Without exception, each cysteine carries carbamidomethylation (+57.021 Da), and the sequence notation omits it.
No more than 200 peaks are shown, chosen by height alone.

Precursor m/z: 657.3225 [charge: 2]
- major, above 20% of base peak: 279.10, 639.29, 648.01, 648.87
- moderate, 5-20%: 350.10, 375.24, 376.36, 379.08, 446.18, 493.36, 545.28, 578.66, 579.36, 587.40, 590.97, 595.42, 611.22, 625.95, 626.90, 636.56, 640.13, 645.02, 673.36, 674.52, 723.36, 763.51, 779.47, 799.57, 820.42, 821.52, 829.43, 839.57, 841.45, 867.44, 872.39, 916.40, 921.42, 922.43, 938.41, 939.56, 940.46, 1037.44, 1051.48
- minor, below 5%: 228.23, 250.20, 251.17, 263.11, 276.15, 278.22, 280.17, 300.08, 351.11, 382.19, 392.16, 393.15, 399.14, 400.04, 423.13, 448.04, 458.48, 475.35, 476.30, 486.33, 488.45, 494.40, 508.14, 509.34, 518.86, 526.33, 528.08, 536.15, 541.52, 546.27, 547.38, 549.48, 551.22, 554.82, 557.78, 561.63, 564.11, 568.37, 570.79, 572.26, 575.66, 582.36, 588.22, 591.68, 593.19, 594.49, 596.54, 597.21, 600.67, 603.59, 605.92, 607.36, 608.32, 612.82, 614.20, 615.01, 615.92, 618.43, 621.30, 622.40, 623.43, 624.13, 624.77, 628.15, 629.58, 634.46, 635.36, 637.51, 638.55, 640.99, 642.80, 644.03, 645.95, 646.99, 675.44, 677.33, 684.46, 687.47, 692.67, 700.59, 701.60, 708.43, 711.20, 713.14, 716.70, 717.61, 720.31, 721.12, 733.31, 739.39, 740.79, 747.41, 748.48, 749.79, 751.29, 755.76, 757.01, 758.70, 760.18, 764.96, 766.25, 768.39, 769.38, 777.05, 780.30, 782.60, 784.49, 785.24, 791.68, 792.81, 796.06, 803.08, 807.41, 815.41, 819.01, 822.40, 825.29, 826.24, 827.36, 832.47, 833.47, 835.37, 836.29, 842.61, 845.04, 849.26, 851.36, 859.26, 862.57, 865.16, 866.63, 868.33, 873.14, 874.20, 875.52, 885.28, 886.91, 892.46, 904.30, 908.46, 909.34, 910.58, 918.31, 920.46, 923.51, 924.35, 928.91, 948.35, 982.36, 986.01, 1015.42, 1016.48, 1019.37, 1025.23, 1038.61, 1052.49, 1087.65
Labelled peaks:
mz,ion
375.24,y3 +SLR
446.18,y4 +A
263.11,b2 +FD
392.16,b3 +E
921.42,b8-H2O
648.01,prec-H2O 2+
376.36,y3 M+1
Candidate: FDETFQ(+0.98)VASLR
Probability correct: 0.55
Other candidates: FDETFQVASLR with an M+1 precursor - 0.40
Either deamidation, or the instrument picked a heavier isotope.
Protein match: Uncharacterized protein (KP509_26G035700, A0A8T2RLL8) | Organism: Ceratopteris richardii

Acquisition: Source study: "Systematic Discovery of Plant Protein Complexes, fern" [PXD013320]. The sample was sourced from Ceratopteris richardii. Sample details: run type: fraction series; material: frond extract; extract: native extract, size exclusion chromatography. Proteins were digested with trypsin. Recorded on Orbitrap Fusion. Fragment masses are of low resolution, good to about 0.5 m/z.